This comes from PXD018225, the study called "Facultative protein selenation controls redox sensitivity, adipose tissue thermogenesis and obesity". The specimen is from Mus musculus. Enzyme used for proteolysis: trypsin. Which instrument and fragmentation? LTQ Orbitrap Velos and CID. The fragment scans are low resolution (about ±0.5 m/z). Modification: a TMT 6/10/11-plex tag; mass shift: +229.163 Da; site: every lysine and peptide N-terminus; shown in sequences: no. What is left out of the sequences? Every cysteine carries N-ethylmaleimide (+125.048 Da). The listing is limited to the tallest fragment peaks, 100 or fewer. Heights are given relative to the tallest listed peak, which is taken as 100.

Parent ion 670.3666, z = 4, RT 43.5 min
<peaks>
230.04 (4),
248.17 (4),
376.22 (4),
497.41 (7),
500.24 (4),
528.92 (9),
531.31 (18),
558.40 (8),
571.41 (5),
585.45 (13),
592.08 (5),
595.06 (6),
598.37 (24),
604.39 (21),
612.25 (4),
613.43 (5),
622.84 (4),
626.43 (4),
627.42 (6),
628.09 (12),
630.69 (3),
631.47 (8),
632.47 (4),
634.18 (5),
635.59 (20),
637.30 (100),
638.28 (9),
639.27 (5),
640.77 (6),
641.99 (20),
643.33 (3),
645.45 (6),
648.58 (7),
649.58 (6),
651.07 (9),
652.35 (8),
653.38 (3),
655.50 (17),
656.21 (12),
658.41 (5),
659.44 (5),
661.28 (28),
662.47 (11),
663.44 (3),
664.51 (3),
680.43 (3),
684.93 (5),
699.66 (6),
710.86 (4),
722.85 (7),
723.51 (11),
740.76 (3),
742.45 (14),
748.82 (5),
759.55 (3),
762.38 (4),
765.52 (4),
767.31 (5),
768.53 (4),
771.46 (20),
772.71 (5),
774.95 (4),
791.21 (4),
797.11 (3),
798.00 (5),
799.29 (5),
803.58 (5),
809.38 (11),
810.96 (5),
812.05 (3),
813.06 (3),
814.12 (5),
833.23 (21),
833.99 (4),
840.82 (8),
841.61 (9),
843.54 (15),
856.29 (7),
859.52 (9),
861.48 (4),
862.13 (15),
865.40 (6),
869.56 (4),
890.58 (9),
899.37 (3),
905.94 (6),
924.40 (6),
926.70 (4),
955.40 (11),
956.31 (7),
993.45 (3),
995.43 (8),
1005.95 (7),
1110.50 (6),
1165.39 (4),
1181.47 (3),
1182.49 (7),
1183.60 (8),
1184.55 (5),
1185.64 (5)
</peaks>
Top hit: VTGAICVNSKEPEVHLENR - 90%
Modifications: only the fixed ones
Calculated mass: 2677.4263 Da
Cleavages seen: 4 of 18
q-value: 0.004
Source protein: Angiopoietin-related protein 2 (Angptl2, Q9R045)
Position in protein: 65-83
Taxon: Mus musculus
Residues the ladder does not order: V1-A4, I5-C6, V7-E11, P12-H15, L16-R19
Interpreted peaks: 531.31 = y4, 993.45 = y8, 890.58 = y13++, 558.40 = b4, 899.37 = b6, 843.54 = b11++